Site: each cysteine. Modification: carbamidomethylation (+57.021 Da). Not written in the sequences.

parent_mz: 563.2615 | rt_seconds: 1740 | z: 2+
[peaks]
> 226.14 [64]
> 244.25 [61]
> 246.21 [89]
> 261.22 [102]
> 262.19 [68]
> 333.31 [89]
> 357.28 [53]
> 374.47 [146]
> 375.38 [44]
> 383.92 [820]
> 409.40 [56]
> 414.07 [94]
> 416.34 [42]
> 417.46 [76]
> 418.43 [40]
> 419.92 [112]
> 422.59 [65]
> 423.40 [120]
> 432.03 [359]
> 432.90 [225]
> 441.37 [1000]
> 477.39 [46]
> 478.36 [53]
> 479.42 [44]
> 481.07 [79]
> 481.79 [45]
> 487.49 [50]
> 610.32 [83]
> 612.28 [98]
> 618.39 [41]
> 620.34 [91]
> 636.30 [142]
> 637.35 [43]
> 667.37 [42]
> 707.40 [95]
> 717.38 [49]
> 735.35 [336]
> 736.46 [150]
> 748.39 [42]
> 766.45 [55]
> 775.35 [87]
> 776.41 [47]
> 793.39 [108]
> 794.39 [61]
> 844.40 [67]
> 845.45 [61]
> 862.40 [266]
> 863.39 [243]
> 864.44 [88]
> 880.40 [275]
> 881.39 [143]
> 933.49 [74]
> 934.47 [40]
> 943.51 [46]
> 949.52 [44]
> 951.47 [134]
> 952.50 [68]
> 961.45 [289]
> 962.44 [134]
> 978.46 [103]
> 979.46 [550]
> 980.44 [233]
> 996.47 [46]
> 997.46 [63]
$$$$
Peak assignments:
441.37 y7++
383.92 y6++
979.46 b8
961.45 b8-H2O
880.40 b7
862.40 b7-H2O
980.44 b8 iso1
951.47 a8
793.39 b6
978.46 y8-H2O
612.28 b5-H2O
333.31 y3
246.21 y2
775.35 b6-H2O
610.32 y5
794.39 b6 iso1
766.45 y6
478.36 y4-H2O
996.47 y8
748.39 y6-H2O
Candidate sequences:
1. EDDRNYSVK	secure, 99%
PTMs: none; Formula: C46H72N14O19; Matched intensity: 52%; From protein: BLUF domain-containing protein (Bd0763, Q6MPS8); Protein positions: 69-77; Taxon: Bdellovibrio bacteriovorus

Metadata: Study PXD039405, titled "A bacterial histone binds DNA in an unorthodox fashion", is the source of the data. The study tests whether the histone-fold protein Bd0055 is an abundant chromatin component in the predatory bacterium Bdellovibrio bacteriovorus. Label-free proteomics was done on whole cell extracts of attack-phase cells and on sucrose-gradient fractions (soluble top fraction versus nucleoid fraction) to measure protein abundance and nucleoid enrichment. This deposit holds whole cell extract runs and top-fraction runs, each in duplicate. Protease for the digest: trypsin. Fragmentation: CID. Fragment masses are of low resolution, good to about 0.5 m/z.